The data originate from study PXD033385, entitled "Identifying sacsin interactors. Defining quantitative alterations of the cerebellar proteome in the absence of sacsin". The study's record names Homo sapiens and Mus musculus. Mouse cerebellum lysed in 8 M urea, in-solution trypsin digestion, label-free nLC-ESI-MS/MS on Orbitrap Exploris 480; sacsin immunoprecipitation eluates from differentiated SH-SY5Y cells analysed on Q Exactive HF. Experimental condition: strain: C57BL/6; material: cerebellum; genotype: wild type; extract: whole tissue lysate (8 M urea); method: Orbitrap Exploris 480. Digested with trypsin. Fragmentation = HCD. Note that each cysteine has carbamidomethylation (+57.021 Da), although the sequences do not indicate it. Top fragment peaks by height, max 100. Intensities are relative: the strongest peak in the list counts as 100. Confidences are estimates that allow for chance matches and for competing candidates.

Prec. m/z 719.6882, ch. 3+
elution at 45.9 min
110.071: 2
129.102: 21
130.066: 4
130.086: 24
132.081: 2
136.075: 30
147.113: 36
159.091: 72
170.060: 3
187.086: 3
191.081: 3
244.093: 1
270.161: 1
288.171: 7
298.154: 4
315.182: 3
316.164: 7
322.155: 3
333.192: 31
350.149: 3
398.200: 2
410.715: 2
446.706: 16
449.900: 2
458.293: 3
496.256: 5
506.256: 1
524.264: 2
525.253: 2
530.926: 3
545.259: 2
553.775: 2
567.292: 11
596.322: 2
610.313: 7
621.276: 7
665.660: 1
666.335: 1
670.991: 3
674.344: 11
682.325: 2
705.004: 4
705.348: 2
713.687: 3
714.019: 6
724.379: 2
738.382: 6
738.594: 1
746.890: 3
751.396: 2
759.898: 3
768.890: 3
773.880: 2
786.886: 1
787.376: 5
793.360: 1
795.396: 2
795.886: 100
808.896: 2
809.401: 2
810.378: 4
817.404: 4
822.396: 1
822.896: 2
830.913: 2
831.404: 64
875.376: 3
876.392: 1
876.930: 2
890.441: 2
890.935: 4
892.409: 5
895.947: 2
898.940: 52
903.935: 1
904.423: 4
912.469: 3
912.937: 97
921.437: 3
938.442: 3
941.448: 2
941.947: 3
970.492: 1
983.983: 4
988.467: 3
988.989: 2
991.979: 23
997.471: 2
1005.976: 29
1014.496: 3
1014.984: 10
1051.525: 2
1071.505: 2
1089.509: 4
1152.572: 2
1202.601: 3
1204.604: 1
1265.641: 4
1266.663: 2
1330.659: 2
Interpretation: YWRDRDITLQQDAYWK - near certain
PTMs: none
Calculated monoisotopic mass: 2156.0439 Da
Error: -0.5 ppm
Explained intensity: 77%
Species: Mus musculus
Fragment ions: [(147.113, "y1+"), (333.192, "y2+"), (496.256, "y3+"), (567.292, "y4+"), (682.325, "y5+"), (810.378, "y6+"), (938.442, "y7+"), (1051.525, "y8+"), (1152.572, "y9+"), (1265.641, "y10+"), (768.890, "y12++"), (350.149, "b2+"), (506.256, "b3+"), (621.276, "b4+"), (892.409, "b6+"), (446.706, "b6++"), (553.775, "b8++"), (610.313, "b9++"), (674.344, "b10++"), (738.382, "b11++"), (795.886, "b12++"), (831.404, "b13++"), (912.937, "b14++"), (1005.976, "b15++"), (129.102, "y1-H2O+"), (130.086, "y1-NH3+"), (315.182, "y2-H2O+"), (316.164, "y2-NH3+"), (793.360, "y6-NH3+"), (759.898, "y12-H2O++"), (817.404, "y13-H2O++"), (895.947, "y14-NH3++"), (988.989, "y15-NH3++"), (875.376, "b6-NH3+"), (988.467, "b7-NH3+"), (1089.509, "b8-NH3+"), (545.259, "b8-NH3++"), (1202.601, "b9-NH3+"), (1330.659, "b10-NH3+"), (786.886, "b12-H2O++"), (787.376, "b12-NH3++"), (822.396, "b13-H2O++"), (822.896, "b13-NH3++"), (903.935, "b14-H2O++"), (904.423, "b14-NH3++"), (997.471, "b15-NH3++"), (322.155, "a2+"), (713.687, "precursor-H2O+++"), (714.019, "precursor-NH3+++"), (244.093, "int(QD)"), (136.075, "immonium Y"), (159.091, "immonium W")]